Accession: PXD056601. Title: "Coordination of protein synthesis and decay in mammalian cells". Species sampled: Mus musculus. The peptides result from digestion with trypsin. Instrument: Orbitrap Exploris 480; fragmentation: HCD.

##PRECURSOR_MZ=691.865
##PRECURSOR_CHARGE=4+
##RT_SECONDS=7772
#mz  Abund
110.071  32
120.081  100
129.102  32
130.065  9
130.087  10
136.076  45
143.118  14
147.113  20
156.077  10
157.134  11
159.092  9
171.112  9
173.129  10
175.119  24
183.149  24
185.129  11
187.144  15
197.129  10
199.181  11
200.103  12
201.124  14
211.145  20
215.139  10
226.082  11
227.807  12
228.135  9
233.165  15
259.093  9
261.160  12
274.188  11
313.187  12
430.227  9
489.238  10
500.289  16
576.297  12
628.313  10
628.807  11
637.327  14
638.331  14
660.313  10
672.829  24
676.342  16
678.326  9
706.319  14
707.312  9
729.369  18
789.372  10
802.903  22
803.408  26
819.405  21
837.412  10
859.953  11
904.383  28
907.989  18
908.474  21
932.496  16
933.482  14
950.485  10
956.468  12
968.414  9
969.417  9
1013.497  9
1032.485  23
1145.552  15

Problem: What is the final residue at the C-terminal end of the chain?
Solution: R, that is, arginine.

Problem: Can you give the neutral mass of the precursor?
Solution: Result 2763.431 Da; calc: (m/z − 1.00728) × 4.

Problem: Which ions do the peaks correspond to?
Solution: 175.119 = y(1), 274.188 = y(2), 500.289 = y(4), 660.313 = y(5), 789.372 = y(6), 904.383 = y(7), 1032.485 = y(8), 1145.552 = y(9), 672.829 = y(11)²⁺, 729.369 = y(12)²⁺, 802.903 = y(13)²⁺, 907.989 = y(15)²⁺, 837.412 = b(7), 950.485 = b(8), 628.313 = y(10)-H2O²⁺, 628.807 = y(10)-NH3²⁺, 226.082 = b(2)-H2O, 706.319 = b(6)-H2O, 707.312 = b(6)-NH3, 819.405 = b(7)-H2O, 932.496 = b(8)-H2O, 933.482 = b(8)-NH3, 157.134 = int. LA-CO, 183.149 = int. LP-CO, 185.129 = int. LA, 187.144 = int. TI-CO, 197.129 = int. TI-H2O, 200.103 = int. AQ, 211.145 = int. LP, 215.139 = int. TI, 233.165 = int. LF-CO, 261.160 = int. LF, 313.187 = int. LAQ, 110.071 = immonium H, 120.081 = immonium F, 803.408 = y(13)²⁺+i

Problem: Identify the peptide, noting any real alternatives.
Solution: ENTIEHLLPLFLAQLKDEC[Carbamidomethyl]PEVR (99%)

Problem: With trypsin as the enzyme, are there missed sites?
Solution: Number missed: 1, directly after K16.

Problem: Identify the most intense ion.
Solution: The ion immonium F gives the peak at m/z 120.081; it corresponds to the immonium ion of phenylalanine.